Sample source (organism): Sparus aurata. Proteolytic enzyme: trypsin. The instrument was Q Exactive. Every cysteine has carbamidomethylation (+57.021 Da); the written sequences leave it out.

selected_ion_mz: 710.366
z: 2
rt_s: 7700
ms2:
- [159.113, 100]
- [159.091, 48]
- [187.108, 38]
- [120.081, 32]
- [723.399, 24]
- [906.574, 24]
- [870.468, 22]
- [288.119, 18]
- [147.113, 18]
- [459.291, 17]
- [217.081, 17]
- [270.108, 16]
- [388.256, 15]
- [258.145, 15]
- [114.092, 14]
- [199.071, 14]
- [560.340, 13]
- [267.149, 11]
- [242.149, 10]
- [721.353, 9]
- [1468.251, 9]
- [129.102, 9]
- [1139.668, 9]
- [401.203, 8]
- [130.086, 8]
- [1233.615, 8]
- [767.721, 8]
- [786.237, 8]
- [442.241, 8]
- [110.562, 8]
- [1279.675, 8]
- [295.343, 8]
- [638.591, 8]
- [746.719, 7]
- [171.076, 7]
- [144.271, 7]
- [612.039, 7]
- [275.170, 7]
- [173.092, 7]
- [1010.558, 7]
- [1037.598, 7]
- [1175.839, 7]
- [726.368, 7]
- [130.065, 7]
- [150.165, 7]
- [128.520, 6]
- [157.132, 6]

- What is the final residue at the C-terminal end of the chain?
  Lysine (K)

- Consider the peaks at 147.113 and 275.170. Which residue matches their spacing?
  With a residue mass of 128.059, glutamine (Q) matches the gap of 128.057.

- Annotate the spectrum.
  120.08 [imm. F] | 129.10 [y1-H2O] | 130.09 [y1-NH3] | 147.11 [y1] | 159.11 [a2] | 173.09 [internal TA] | 187.11 [b2] | 199.07 [internal TD-H2O] | 217.08 [internal TD] | 242.15 [internal LQ] | 258.15 [y2-NH3] | 275.17 [y2] | 388.26 [y3] | 459.29 [y4] | 560.34 [y5] | 723.40 [y6] | 870.47 [y7] | 1233.62 [y10]

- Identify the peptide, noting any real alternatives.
  SVTDFFYTALQK (high)

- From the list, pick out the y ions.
  y1, y2, y3, y4, y5, y6, y7 and y10.